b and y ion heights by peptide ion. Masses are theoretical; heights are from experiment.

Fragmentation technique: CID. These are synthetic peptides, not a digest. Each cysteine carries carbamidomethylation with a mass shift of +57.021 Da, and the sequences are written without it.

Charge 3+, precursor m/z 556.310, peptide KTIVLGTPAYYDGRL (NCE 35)
Peak: 623.315 / 1000 "y5"; Peak: 477.738 / 730 "y8^2+"; Peak: 460.251 / 660 "y4"; Peak: 713.456 / 440 "b7"; Peak: 522.808 / 380 "b10^2+"; Peak: 604.340 / 360 "b11^2+"; Peak: 393.693 / 340 "y6^2+"; Peak: 768.414 / 330 "b14^2+"
Peak: 312.161 / 270 "y5^2+"; Peak: 786.378 / 270 "y6"; Peak: 881.545 / 240 "b9"; Peak: 442.302 / 190 "b4"; Peak: 441.276 / 160 "b9^2+"; Peak: 769.914 / 150 "y14^2+"; Peak: 345.224 / 120 "y3"; Peak: 661.853 / 100 "b12^2+"
Peak: 1044.609 / 100 "b10"; Peak: 528.261 / 90 "y9^2+"; Peak: 613.314 / 90 "y11^2+"; Peak: 857.415 / 70 "y7"; Peak: 954.468 / 60 "y8"; Peak: 357.231 / 50 "b7^2+"; Peak: 612.408 / 50 "b6"; Peak: 662.848 / 50 "y12^2+"
Peak: 719.390 / 50 "y13^2+"; Peak: 405.758 / 40 "b8^2+"; Peak: 343.234 / 30 "b3"; Peak: 429.211 / 20 "y7^2+"; Peak: 690.364 / 20 "b13^2+"; Peak: 288.203 / 10 "y2"; Peak: 306.708 / 10 "b6^2+"

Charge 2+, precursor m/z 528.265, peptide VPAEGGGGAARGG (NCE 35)
Peak: 478.731 / 1000 "y12^2+"; Peak: 659.322 / 290 "y9"; Peak: 859.402 / 210 "y11"; Peak: 788.365 / 160 "y10"; Peak: 602.300 / 90 "y8"; Peak: 462.238 / 80 "b11^2+"; Peak: 397.208 / 70 "b4"; Peak: 545.279 / 50 "y7"
Peak: 488.258 / 40 "y6"; Peak: 490.749 / 40 "b12^2+"; Peak: 197.128 / 30 "b2"; Peak: 268.166 / 30 "b3"; Peak: 360.199 / 30 "y4"; Peak: 956.454 / 30 "y12"; Peak: 430.204 / 20 "y11^2+"; Peak: 431.236 / 20 "y5"
Peak: 454.230 / 20 "b5"; Peak: 511.251 / 20 "b6"; Peak: 289.162 / 10 "y3"; Peak: 696.331 / 10 "b9"

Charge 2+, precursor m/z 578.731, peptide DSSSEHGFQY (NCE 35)
Peak: 975.380 / 1000 "b9"; Peak: 488.194 / 940 "b9^2+"; Peak: 847.322 / 470 "b8"; Peak: 182.081 / 300 "y1"; Peak: 310.140 / 180 "y2"; Peak: 477.701 / 160 "y8^2+"; Peak: 954.395 / 90 "y8"; Peak: 867.363 / 80 "y7"
Peak: 780.331 / 70 "y6"; Peak: 203.066 / 50 "b2"; Peak: 457.208 / 50 "y3"; Peak: 700.253 / 40 "b7"; Peak: 424.164 / 30 "b8^2+"; Peak: 514.230 / 30 "y4"; Peak: 521.217 / 30 "y9^2+"; Peak: 643.232 / 30 "b6"
Peak: 651.289 / 30 "y5"; Peak: 390.669 / 20 "y6^2+"; Peak: 506.173 / 20 "b5"

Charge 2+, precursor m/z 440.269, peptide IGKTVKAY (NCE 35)
Peak: 383.727 / 1000 "y7^2+"; Peak: 581.329 / 790 "y5"; Peak: 355.216 / 750 "y6^2+"; Peak: 349.732 / 600 "b7^2+"; Peak: 182.081 / 480 "y1"; Peak: 627.419 / 380 "b6"; Peak: 698.456 / 380 "b7"; Peak: 253.118 / 370 "y2"
Peak: 766.446 / 360 "y7"; Peak: 400.255 / 300 "b4"; Peak: 499.324 / 270 "b5"; Peak: 480.282 / 230 "y4"; Peak: 381.213 / 200 "y3"; Peak: 299.208 / 170 "b3"; Peak: 709.424 / 150 "y6"; Peak: 240.644 / 70 "y4^2+"
Peak: 171.113 / 60 "b2"; Peak: 314.213 / 60 "b6^2+"; Peak: 200.631 / 20 "b4^2+"

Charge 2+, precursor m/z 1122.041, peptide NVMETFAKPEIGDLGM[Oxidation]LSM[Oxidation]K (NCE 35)
Peak: 1322.633 / 1000 "y12"; Peak: 1432.678 / 556 "b13"; Peak: 811.405 / 444 "y7"; Peak: 793.355 / 278 "b7"; Peak: 983.454 / 222 "y9"; Peak: 1260.629 / 222 "b11"; Peak: 1015.486 / 167 "y18^2+"; Peak: 1450.728 / 167 "y13"
Peak: 722.318 / 111 "b6"; Peak: 885.444 / 111 "y16^2+"; Peak: 921.450 / 111 "b8"; Peak: 1048.989 / 111 "b19^2+"; Peak: 1096.538 / 111 "y10"; Peak: 1521.765 / 111 "y14"; Peak: 575.249 / 56 "b5"; Peak: 1147.545 / 56 "b10"
Peak: 1545.762 / 56 "b14"